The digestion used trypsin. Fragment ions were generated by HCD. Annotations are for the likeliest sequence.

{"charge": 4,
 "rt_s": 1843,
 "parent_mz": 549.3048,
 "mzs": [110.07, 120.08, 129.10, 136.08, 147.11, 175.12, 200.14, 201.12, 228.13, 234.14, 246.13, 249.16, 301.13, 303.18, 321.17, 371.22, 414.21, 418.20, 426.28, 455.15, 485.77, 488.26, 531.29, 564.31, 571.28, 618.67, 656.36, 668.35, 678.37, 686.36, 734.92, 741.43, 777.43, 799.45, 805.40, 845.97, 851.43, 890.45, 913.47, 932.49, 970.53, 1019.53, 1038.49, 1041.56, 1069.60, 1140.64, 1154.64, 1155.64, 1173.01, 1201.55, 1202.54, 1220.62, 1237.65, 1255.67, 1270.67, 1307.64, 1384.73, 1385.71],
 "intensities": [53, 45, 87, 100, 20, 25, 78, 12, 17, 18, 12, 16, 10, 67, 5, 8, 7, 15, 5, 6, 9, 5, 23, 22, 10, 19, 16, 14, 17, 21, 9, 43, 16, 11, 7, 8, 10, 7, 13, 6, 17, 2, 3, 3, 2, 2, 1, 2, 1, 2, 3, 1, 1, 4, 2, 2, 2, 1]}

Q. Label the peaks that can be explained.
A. {"immonium H": 110.07, "y1-H2O": 129.10, "immonium Y": 136.08, "y1": 147.11, "a2": 200.14, "b2": 228.13, "y2": 234.14, "internal YH": 301.13, "b5²⁺": 321.17, "internal IYH": 414.21, "y9²⁺": 485.77, "y16³⁺": 564.31, "y5": 571.28, "y17³⁺": 618.67, "y18³⁺": 656.36, "y15²⁺": 777.43, "y16²⁺": 845.97, "y9": 970.53, "y10": 1069.60, "y11": 1140.64, "y12-H2O": 1237.65, "y12": 1255.67}

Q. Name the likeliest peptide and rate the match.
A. NIIYHAVKDAVGTLKAHESK
Confidence: high

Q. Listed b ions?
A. b2 and b5.

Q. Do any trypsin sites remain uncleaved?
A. 2 left uncut: after K8 and K15.

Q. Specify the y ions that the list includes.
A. y1, y2, y5, y9, y10, y11, y12, y15, y16, y17 and y18.